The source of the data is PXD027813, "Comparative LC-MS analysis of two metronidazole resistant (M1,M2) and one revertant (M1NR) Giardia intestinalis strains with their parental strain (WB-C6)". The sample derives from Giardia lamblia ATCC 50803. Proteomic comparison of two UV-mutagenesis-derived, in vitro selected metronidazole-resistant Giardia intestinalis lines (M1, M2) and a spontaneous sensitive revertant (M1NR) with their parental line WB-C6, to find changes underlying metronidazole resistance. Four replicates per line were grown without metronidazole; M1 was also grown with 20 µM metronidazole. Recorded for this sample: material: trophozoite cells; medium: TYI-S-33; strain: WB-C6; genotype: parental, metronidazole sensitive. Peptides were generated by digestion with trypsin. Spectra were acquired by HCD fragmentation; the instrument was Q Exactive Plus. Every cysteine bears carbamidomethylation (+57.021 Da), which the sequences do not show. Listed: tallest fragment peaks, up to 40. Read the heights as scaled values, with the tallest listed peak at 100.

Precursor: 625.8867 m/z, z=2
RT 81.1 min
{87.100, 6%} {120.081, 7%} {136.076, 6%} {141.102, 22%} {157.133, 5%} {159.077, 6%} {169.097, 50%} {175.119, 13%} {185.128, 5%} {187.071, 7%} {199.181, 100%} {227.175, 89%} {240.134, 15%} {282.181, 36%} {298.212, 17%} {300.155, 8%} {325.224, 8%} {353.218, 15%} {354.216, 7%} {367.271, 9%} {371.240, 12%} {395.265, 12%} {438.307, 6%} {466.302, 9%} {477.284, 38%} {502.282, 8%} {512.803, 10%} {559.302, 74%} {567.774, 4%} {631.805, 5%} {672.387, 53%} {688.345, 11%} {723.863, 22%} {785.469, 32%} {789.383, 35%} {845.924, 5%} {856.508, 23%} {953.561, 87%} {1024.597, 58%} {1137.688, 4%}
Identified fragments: 175.119 = y1+, 371.240 = y3+, 502.282 = y4+, 559.302 = y5+, 672.387 = y6+, 785.469 = y7+, 856.508 = y8+, 953.561 = y9+, 477.284 = y9++, 1024.597 = y10+, 512.803 = y10++, 1137.688 = y11+, 227.175 = b2+, 298.212 = b3+, 395.265 = b4+, 466.302 = b5+, 354.216 = y3-NH3+, 199.181 = a2+, 367.271 = a4+, 438.307 = a5+, 141.102 = int(AP-CO), 157.133 = int(IA-CO), 169.097 = int(AP), 185.128 = int(IA), 240.134 = int(APA), 282.181 = int(IAP), 353.218 = int(IAPA)
Interpretation: IIAPALIGMPVR [99%]
PTMs: none
Molecular formula: C58H103N15O13S
Calculated monoisotopic mass: 1249.7580 Da
Precursor error: +0.6 ppm
Intensity explained: 86%
Protein match: phosphopyruvate hydratase (GL50803_0011118, E2RTS6)
Residues: 76-87
Taxon: Giardia intestinalis